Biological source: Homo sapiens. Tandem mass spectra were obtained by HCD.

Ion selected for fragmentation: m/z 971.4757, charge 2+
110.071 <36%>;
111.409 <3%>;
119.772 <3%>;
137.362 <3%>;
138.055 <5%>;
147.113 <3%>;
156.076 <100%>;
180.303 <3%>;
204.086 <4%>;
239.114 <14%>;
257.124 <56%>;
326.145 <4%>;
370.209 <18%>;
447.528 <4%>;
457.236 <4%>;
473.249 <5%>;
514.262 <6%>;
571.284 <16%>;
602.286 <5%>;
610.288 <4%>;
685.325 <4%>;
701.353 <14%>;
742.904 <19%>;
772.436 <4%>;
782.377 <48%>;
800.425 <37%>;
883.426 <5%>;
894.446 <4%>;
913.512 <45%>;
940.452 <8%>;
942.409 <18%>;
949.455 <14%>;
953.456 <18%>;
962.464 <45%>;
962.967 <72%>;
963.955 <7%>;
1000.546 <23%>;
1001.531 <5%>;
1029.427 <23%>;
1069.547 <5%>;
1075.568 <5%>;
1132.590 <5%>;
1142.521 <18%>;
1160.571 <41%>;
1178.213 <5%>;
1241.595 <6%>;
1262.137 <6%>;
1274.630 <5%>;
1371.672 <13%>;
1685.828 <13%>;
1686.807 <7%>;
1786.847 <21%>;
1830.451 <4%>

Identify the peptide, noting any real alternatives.
TSQREVVLSC(+57.02)PNGGSLTH 0.99

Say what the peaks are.
mz,ion
156.076,y1 +H
257.124,y2 +T
370.209,y3 +L
457.236,y4 +S
514.262,y5 +G
571.284,y6 +G
685.325,y7 +N
782.377,y8 +P
942.409,y9 +C(+57.02)
1029.427,y10 +S
1142.521,y11 +L
1241.595,y12 +V
473.249,b4
602.286,b5 +E
701.353,b6 +V
800.425,b7 +V
913.512,b8 +L
1000.546,b9 +S
1160.571,b10 +C(+57.02)
1371.672,b12 +PN
1685.828,b16
1786.847,b17 +T
239.114,y2-H2O
962.464,p-H2O(2+)
962.967,p-NH3(2+)
326.145,internal-PNGG
110.071,Imm-H

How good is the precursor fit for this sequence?
The calculated m/z is 971.4760, so the error is -0.3 ppm.